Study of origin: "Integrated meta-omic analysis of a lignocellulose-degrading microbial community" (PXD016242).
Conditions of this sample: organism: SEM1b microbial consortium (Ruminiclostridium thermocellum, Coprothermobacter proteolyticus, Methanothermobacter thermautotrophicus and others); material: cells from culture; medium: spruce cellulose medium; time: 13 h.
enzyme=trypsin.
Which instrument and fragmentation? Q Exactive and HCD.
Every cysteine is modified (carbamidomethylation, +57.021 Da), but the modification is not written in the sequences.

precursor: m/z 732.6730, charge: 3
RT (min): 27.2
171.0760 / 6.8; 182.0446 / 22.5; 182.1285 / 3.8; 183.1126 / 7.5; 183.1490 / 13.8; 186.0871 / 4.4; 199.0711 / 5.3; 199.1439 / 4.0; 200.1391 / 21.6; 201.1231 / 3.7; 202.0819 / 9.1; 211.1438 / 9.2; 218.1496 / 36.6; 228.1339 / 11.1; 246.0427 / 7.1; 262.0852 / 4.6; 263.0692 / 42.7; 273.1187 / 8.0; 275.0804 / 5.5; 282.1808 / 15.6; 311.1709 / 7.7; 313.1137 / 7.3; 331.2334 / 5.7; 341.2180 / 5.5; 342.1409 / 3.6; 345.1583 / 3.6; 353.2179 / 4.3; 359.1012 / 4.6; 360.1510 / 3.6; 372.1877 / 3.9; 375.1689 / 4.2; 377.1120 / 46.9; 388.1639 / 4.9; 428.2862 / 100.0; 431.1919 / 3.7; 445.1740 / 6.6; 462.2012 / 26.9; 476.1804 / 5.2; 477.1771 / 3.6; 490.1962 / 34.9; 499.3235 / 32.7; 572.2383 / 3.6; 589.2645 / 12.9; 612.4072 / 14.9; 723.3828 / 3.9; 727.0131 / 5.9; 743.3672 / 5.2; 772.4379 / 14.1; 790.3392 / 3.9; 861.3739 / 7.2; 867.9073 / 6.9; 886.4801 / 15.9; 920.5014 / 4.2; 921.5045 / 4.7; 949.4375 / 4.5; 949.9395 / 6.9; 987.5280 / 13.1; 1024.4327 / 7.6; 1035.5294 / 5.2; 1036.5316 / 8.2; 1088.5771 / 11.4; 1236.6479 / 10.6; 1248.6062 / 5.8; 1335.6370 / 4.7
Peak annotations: y4+ (428.2862); b3+ (377.1120); b2+ (263.0692); y2+ (218.1496); b4+ (490.1962); y5+ (499.3235); a4+ (462.2012); y2-H2O+ (200.1391); y8+ (886.4801); int. LAP (282.1808); y6+ (612.4072); y7+ (772.4379); int. PI-CO (183.1490); y9+ (987.5280); b5+ (589.2645); y10+ (1088.5771); int. NI (228.1339); int. PI (211.1438); int. SN (202.0819); int. SNA (273.1187); b3-CH4SO+ (313.1137); b8+ (861.3739); y11+ (1248.6062); y3+ (331.2334); int. NC (275.0804); b2-CH4SO+ (199.0711); int. NCL (388.1639); y12+ (1335.6370); b3-H2O+ (359.1012); int. M[+15.9949]N (262.0852); int. NA (186.0871); int. APIA (353.2179); int. M[+15.9949]NI (375.1689); int. VSNA (372.1877); b7+ (790.3392); y2-NH3+ (201.1231); int. CTTN (477.1771); b5-NH3+ (572.2383); int. CLA (345.1583); int. SNAS (360.1510)
Best candidate: DM[+15.9949]NIVSNASCTTNCLAPIAK - high
Mods: oxidation on M2
Precursor error: -2.2 ppm
Matched intensity: 79%
Cleavages seen: 16 of 19
Protein: Glyceraldehyde-3-phosphate dehydrogenase (gapA, L7VQV2)